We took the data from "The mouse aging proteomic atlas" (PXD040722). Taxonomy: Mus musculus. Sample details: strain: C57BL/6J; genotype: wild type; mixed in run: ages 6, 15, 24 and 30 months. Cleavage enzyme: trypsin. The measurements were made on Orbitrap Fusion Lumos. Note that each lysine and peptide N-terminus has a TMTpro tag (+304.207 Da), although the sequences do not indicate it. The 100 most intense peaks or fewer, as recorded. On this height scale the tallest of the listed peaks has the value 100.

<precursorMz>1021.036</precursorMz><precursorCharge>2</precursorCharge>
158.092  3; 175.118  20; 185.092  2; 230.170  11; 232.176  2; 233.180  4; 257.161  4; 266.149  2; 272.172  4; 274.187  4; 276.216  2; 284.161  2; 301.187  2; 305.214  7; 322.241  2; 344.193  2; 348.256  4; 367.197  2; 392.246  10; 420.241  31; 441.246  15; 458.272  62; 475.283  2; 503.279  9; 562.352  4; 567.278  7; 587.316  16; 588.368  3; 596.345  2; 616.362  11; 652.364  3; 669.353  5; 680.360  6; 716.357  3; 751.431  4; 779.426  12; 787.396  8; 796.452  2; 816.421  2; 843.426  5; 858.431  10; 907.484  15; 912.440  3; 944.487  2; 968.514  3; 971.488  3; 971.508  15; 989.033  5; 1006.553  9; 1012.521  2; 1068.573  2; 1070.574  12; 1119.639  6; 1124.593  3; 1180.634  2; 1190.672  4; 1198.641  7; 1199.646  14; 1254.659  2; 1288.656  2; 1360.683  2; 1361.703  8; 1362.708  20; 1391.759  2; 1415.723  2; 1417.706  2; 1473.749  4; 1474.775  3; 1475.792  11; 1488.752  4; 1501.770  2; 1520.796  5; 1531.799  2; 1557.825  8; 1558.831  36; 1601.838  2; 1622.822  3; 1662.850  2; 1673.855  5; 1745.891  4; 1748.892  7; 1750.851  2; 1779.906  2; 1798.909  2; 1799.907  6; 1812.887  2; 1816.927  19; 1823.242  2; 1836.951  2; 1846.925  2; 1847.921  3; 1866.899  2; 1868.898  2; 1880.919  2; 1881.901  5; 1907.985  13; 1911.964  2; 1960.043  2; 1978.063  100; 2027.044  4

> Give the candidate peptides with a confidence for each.
DM[Oxidation]LYQVLAAEEPSVR
Reliability: confident, 99%

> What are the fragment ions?
y1-NH3 = 158.092 | y1 = 175.118 | y2-NH3 = 257.161 | int. PSV-H2O = 266.149 | y2 = 274.187 | int. PSV = 284.161 | cleaved tag = 305.214 | y3-NH3 = 344.193 | a1 = 392.246 | b1 = 420.241 | y4-NH3 = 441.246 | y4 = 458.272 | b2-CH4SO = 503.279 | b2 = 567.278 | y5 = 587.316 | b3-CH4SO = 616.362 | a3 = 652.364 | b3 = 680.360 | y6 = 716.357 | b4-CH4SO = 779.426 | y7 = 787.396 | b4 = 843.426 | y8 = 858.431 | b5-CH4SO = 907.484 | b5 = 971.488 | y9 = 971.508 | parent-CH4SO++ = 989.033 | b6-CH4SO = 1006.553 | parent-NH3++ = 1012.521 | y10 = 1070.574 | b7-CH4SO = 1119.639 | y11-H2O = 1180.634 | b8-CH4SO = 1190.672 | y11 = 1198.641 | b8 = 1254.659 | y12 = 1361.703 | y13 = 1474.775 | y14-CH4SO = 1557.825 | b12-H2O = 1662.850 | b13-NH3 = 1750.851